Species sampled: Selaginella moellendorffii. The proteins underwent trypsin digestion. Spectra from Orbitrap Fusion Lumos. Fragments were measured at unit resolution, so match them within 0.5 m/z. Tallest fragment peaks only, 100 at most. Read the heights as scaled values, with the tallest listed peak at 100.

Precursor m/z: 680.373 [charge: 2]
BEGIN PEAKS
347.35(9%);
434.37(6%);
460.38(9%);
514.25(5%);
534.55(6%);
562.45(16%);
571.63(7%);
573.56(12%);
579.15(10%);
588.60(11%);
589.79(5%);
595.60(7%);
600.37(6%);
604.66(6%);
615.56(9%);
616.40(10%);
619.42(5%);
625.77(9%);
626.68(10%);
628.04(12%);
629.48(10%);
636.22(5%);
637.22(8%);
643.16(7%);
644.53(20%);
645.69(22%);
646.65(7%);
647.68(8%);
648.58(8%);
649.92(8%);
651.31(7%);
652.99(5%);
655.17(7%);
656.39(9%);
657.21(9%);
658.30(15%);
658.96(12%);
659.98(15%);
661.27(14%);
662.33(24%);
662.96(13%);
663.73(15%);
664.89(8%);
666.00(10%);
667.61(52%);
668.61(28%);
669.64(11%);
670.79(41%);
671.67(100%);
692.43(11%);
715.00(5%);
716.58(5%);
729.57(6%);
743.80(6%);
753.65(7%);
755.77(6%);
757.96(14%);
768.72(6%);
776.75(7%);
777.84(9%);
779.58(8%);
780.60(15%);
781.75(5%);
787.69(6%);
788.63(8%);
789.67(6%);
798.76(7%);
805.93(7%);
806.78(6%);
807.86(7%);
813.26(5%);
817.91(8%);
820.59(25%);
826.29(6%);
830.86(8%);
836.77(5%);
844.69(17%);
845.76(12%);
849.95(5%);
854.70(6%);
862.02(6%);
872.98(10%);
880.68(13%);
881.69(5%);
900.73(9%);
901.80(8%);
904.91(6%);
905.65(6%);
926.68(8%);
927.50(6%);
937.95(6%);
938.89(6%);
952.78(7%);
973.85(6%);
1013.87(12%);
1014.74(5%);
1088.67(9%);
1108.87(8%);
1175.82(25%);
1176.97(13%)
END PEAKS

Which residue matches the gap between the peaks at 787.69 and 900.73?
The observed gap, 113.04, agrees with the residue mass of leucine or isoleucine (L/I), 113.08.

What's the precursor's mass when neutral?
1358.731 Da, found by subtracting 1.00728 from the m/z and multiplying the difference by 2.

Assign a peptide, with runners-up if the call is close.
  ALSDESLALLAEK: 0.99

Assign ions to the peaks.
347.35 = y3; 460.38 = y4; 573.56 = y5; 588.60 = y11(2+); 644.53 = y6; 671.67 = precursor-H2O(2+); 716.58 = b7; 787.69 = b8; 844.69 = y8; 845.76 = y8 isotope; 900.73 = b9; 1013.87 = b10; 1014.74 = b10 isotope; 1088.67 = y10; 1175.82 = y11; 1176.97 = y11 isotope

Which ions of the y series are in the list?
y3, y4, y5, y6, y8, y10 and y11.

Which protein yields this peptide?
Uncharacterized protein (SELMODRAFT_441515, D8RK97), residues 78 to 90; it is shared, with other genes numbering 1.